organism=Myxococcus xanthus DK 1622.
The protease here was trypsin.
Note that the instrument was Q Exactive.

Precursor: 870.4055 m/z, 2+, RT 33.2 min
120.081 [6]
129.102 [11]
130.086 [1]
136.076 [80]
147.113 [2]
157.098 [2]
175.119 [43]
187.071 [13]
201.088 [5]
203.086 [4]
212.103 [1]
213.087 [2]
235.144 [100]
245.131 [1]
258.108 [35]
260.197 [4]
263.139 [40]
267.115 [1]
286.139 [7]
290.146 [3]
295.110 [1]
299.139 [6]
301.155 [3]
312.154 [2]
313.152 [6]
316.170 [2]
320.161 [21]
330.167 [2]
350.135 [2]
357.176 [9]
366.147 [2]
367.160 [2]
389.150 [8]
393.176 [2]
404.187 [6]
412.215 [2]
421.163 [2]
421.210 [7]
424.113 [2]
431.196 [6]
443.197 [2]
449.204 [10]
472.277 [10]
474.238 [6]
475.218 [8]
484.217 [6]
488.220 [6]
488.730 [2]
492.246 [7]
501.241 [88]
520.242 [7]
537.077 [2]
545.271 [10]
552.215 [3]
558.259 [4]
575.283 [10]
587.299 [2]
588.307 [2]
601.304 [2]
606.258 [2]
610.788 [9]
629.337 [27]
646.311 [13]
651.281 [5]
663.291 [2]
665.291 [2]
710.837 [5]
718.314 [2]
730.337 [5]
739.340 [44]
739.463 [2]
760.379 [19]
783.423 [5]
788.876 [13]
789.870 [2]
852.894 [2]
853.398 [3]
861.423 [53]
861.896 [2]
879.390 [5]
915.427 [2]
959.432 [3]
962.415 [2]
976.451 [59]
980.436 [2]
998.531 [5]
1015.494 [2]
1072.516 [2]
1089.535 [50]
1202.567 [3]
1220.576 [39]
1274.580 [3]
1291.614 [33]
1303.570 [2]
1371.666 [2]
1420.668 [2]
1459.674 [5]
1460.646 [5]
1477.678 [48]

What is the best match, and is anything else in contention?
YVGEAMLDTMKPNDR
Certainty: high

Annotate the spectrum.
y1+ (175.119), y2+ (290.146), y3+ (404.187), y4+ (501.241), y5+ (629.337), y6+ (760.379), y7+ (861.423), y8+ (976.451), y8++ (488.730), y9+ (1089.535), y9++ (545.271), y10+ (1220.576), y10++ (610.788), y11+ (1291.614), y11++ (646.311), y12+ (1420.668), y12++ (710.837), y13+ (1477.678), y13++ (739.340), y14++ (788.876), b2+ (263.139), b3+ (320.161), b4+ (449.204), b5+ (520.242), b6+ (651.281), b8+ (879.390), b9+ (980.436), y4-NH3+ (484.217), y8-NH3+ (959.432), y9-NH3+ (1072.516), y10-H2O+ (1202.567), y11-NH3+ (1274.580), y13-H2O+ (1459.674), y13-NH3+ (1460.646), y13-H2O++ (730.337), b2-H2O+ (245.131), b4-H2O+ (431.196), a2+ (235.144), a4+ (421.210), a5+ (492.246), prec-NH3++ (861.896), VG-CO internal (129.102), VG internal (157.098), GE internal (187.071), EA internal (201.088), AM internal (203.086), PN internal (212.103), GEA internal (258.108), VGE internal (286.139), LDT-H2O internal (312.154), AML internal (316.170), LDT internal (330.167), VGEA internal (357.176), GEAM internal (389.150), Imm-Y (136.076)

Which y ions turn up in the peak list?
y1, y2, y3, y4, y5, y6, y7, y8, y9, y10, y11, y12, y13 and y14.

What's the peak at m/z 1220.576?
m/z 1220.576 is due to y10+, that is, the last 10 residues (MLDTMKPNDR), charge 1+.

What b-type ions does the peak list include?
b2, b3, b4, b5, b6, b8 and b9.

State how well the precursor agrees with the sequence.
Error in ppm: -3.1 (calculated m/z 870.4082).